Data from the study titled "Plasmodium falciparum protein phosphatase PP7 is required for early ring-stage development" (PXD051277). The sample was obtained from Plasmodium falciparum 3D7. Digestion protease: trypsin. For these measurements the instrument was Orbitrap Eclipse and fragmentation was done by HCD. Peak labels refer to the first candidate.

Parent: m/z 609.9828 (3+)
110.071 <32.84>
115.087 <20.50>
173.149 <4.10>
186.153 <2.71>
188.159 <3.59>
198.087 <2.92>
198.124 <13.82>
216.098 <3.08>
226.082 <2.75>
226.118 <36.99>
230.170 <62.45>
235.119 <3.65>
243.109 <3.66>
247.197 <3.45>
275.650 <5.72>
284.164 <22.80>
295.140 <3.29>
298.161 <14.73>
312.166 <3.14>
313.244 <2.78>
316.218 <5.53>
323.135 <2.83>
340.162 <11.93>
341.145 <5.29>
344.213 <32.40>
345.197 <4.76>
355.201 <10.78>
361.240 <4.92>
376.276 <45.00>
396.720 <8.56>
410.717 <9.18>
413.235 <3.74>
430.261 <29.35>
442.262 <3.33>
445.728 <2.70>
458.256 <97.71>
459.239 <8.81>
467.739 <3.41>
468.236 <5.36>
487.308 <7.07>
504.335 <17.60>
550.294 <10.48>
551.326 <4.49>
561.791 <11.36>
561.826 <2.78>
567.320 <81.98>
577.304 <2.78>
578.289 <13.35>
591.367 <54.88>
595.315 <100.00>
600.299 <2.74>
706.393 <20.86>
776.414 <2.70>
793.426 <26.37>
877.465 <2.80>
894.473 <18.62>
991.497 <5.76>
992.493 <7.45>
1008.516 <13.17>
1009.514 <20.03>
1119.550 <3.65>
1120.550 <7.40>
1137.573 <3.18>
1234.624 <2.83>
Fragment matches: 376.276: y1 +K[TMT6plex]; 504.335: y2 +Q; 591.367: y3 +S; 706.393: y4 +D; 793.426: y5 +S; 894.473: y6 +T; 1008.516: y7 +N; 344.213: b1 +[TMT6plex]-N; 458.256: b2 +N; 595.315: b3 +H; 298.161: b3^2; 410.717: b5^2 +PQ; 467.739: b6^2 +N; 487.308: y2-NH3; 991.497: y7-NH3; 1119.550: y8-NH3; 577.304: b3-H2O; 578.289: b3-NH3; 316.218: a1; 430.261: a2; 567.320: a3; 198.087: internal NT-H2O; 198.124: internal PQ-CO; 216.098: internal NT; 226.118: internal PQ; 235.119: internal HP; 243.109: internal QN; 340.162: internal PQN; 110.071: Imm-H; 230.170: tag ion
Possible sequences: {"[TMT6plex]-NNHPQNTSDSQK[TMT6plex]": "almost certain"}
Modified residues: a TMT 6/10/11-plex tag on the N-terminus and a TMT 6/10/11-plex tag on K12; Calculated monoisotopic mass: 1826.9277 Da; Matched intensity: 78%; Bonds covered: 10 of 11; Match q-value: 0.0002; Precursor neutral mass: 1826.927 Da; Residues whose order the peaks leave open: P4-Q5